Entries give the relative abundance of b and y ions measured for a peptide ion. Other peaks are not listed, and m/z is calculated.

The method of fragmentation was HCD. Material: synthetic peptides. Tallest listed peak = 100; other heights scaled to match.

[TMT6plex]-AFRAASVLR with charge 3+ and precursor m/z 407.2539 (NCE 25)
175.119	73	y1
237.655	2	y4++
273.174	2	y5++
288.203	11	y2
301.207	10	b1
302.692	43	b3++
338.211	5	b4++
373.729	3	b5++
386.743	2	y7++
387.271	12	y3
417.245	16	b6++
448.276	16	b2
460.277	8	y8++
466.779	78	b7++
474.303	50	y4
523.321	100	b8++
545.341	29	y5
616.378	40	y6
833.483	2	b6
932.552	9	b7

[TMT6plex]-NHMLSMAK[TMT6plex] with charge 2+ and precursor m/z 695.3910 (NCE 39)
344.213	88	b1
376.276	85	y1
447.313	55	y2
481.272	100	b2
578.353	28	y3
612.313	81	b3
665.385	87	y4
725.397	50	b4
778.469	85	y5
812.429	29	b5
909.510	51	y6
943.469	15	b6
1014.506	17	b7
1046.569	41	y7

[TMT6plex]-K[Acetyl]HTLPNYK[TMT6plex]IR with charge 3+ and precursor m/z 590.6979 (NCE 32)
175.119	78	y1
269.171	17	b2++
288.203	8	y2
319.695	53	b3++
376.237	14	b4++
400.276	75	b1
404.766	8	y4++
481.785	4	b6++
510.314	91	y6++
537.335	31	b2
566.856	24	y7++
617.379	42	y8++
638.382	36	b3
685.909	100	y9++
741.945	43	b8++
751.466	43	b4
798.487	55	b9++
922.567	7	y5
1019.620	65	y6
1132.704	13	y7
1233.752	6	y8

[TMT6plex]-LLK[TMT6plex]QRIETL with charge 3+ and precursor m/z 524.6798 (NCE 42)
132.102	29	y1
233.150	29	y2
343.254	53	b1
407.302	100	b3++
456.338	20	b2
471.331	50	b4++
549.382	4	b5++
558.851	13	y7++
615.393	33	y8++
631.377	6	y5
759.436	4	y6
1116.694	3	y7

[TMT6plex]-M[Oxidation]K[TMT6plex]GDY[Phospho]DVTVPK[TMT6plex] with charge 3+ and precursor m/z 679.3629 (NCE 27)
237.168	3	y2++
286.702	1	y3++
367.735	8	b2++
376.276	5	y1
377.206	3	b1
396.246	4	b3++
453.760	31	b4++
473.328	100	y2
572.397	11	y3
575.274	3	b5++
632.788	57	b6++
682.322	33	b7++
732.846	17	b8++
772.513	15	y5
782.380	39	b9++
830.442	3	y10++
887.540	1	y6
1130.570	5	y7

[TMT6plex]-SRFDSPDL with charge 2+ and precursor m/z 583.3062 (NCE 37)
132.102	2	y1
247.129	2	y2
317.202	2	b1
344.182	11	y3
368.203	100	b4++
411.719	12	b5++
431.214	3	y4
460.245	5	b6++
473.303	2	b2
517.759	64	b7++
735.399	10	b4
822.431	3	b5
1034.510	3	b7

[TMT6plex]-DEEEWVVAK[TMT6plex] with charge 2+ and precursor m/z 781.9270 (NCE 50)
345.197	100	b1
376.276	33	y1
447.313	27	y2
474.240	63	b2
546.381	13	y3
603.282	77	b3
645.450	4	y4
732.325	83	b4
918.404	15	b5
1017.473	4	b6

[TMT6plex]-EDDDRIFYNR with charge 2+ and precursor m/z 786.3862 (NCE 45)
175.119	100	y1
289.162	14	y2
359.213	34	b1
430.701	11	b5++
434.743	11	y6++
452.225	17	y3
474.240	46	b2
492.257	12	y7++
549.770	3	y8++
589.267	58	b3
599.294	30	y4
607.283	4	y9++
704.294	54	b4
712.378	51	y5
868.479	5	y6

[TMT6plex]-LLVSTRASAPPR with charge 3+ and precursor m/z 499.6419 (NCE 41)
175.119	88	y1
272.172	13	y2
343.254	52	b1
369.224	47	y3
377.720	3	y7++
428.243	7	y8++
440.262	23	y4
450.297	18	b6++
456.338	82	b2
471.759	4	y9++
485.816	5	b7++
521.294	11	y10++
527.294	50	y5
529.332	50	b8++
555.407	55	b3
564.851	100	b9++
577.836	30	y11++
598.331	65	y6
613.377	9	b10++
642.439	27	b4
661.903	15	b11++
743.486	8	b5
855.480	2	y8
1057.657	3	b8
1128.694	2	b9

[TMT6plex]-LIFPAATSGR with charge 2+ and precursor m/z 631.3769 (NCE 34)
175.119	23	y1
232.140	4	y2
319.172	4	y3
330.177	2	y7++
343.254	100	b1
420.220	3	y4
456.338	69	b2
491.257	4	y5
562.294	4	y6
603.407	61	b3
659.347	57	y7
771.497	13	b5
806.416	41	y8
842.534	13	b6
919.500	42	y9
943.581	6	b7
1030.613	2	b8
1087.635	6	b9

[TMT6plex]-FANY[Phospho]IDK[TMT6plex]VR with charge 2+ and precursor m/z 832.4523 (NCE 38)
175.119	53	y1
274.187	14	y2
377.239	56	b1
430.282	4	y5++
448.276	33	b2
562.319	18	b3
631.445	100	y3
644.337	10	y8++
695.862	11	b7++
745.396	17	b8++
746.472	7	y4
805.348	11	b4
859.556	6	y5
918.432	7	b5
1033.459	37	b6
1216.629	9	y7
1287.666	17	y8
1390.717	5	b7

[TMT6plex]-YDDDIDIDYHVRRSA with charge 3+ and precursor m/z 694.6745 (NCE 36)
294.682	1	y5++
333.188	5	y3
363.212	5	y6++
393.234	6	b1
444.744	100	y7++
502.257	3	y8++
508.260	10	b2
558.799	46	y9++
588.358	2	y5
616.313	3	y10++
623.287	16	b3
672.855	19	y11++
725.417	2	y6
730.368	9	y12++
738.314	43	b4
747.833	1	b10++
787.882	8	y13++
845.395	2	y14++
851.398	6	b5
888.480	5	y7
966.425	44	b6
1079.509	3	b7
1194.536	21	b8
1231.618	3	y10
1357.600	3	b9

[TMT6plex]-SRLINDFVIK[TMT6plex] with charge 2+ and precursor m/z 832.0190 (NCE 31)
376.276	60	y1
489.360	20	y2
735.497	100	y4
928.541	100	b6
1287.762	20	b9